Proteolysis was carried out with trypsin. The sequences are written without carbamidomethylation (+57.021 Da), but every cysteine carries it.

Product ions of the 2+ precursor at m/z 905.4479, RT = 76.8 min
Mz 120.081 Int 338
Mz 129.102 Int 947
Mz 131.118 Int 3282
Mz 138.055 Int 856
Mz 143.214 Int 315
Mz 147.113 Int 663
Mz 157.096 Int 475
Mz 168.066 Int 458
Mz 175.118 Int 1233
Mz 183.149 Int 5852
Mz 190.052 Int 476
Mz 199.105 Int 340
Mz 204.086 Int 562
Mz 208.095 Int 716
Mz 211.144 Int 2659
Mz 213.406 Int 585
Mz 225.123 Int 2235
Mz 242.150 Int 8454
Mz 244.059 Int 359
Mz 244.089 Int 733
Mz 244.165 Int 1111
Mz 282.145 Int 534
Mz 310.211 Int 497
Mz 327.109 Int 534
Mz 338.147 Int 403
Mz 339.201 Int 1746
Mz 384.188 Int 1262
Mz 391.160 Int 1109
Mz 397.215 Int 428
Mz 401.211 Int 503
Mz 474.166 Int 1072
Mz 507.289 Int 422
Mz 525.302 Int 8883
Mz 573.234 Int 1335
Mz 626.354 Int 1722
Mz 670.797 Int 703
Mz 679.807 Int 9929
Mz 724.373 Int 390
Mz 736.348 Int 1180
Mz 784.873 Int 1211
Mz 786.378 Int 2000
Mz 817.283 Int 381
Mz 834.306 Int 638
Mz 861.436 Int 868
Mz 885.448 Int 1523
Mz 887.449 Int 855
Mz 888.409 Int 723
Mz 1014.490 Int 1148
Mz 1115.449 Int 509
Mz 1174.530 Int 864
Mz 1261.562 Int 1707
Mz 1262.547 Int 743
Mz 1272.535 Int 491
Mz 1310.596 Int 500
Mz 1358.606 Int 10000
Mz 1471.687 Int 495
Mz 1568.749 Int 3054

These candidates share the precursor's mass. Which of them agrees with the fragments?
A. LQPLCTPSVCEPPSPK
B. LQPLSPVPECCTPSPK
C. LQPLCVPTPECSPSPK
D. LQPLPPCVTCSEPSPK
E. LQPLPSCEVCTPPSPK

The answer is E. Series b and y, matched ions: 11 for A, 11 for B, 10 for C, 11 for D and 17 for E.

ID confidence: 0.99
Peak assignments:
- 129.10: y1-18
- 147.11: y1
- 183.15: internal PL-28
- 211.14: internal PL
- 225.12: b2-17
- 242.15: b2
- 244.17: y2
- 282.15: internal PPS
- 339.20: b3
- 474.17: internal PSCE
- 507.29: y5-18
- 525.30: y5
- 573.23: internal PSCEV
- 626.35: y6
- 670.80: y12-18^2
- 679.81: y12^2
- 736.35: y13^2
- 784.87: y14^2
- 786.38: y7
- 885.45: y8
- 1014.49: y9
- 1174.53: y10
- 1261.56: y11
- 1358.61: y12
- 1471.69: y13
- 1568.75: y14